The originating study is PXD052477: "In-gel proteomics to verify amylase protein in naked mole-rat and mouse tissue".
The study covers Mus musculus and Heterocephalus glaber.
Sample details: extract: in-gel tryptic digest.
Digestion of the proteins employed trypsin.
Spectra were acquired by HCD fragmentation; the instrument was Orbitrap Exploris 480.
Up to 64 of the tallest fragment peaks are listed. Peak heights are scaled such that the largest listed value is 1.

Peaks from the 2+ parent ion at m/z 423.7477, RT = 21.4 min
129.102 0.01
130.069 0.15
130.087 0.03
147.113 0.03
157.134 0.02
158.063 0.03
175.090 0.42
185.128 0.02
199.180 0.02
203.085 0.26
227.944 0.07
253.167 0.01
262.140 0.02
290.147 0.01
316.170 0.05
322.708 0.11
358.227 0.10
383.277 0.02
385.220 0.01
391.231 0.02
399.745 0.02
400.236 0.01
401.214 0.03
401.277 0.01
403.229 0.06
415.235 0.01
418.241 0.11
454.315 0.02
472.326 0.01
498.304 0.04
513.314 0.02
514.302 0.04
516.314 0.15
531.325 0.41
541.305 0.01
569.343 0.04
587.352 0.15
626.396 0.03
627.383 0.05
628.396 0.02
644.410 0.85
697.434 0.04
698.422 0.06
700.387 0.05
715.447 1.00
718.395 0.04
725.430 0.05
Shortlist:
#1 MALIRDK - very strong, 99%
Mods: none
Calculated mass: 845.4793 Da
From protein: Glutathione S-transferase (LOC101714852, G5BC72)
Protein positions: 121-127
Precursor neutral mass: 845.481 Da
Fragment ions:
129.102  y1-H2O
130.087  y1-NH3
147.113  y1
157.134  int(AL-CO)
175.090  a2
185.128  int(AL)
203.085  b2
262.140  y2
316.170  b3
322.708  y5 2+
358.227  y6 2+
383.277  int(LIR)
385.220  int(IRD)
401.214  y3-NH3
415.235  prec-NH3 2+
418.241  y3
454.315  int(ALIR)
498.304  int(LIRD)
513.314  y4-H2O
514.302  y4-NH3
531.325  y4
626.396  y5-H2O
627.383  y5-NH3
644.410  y5
697.434  y6-H2O
698.422  y6-NH3
700.387  b6
715.447  y6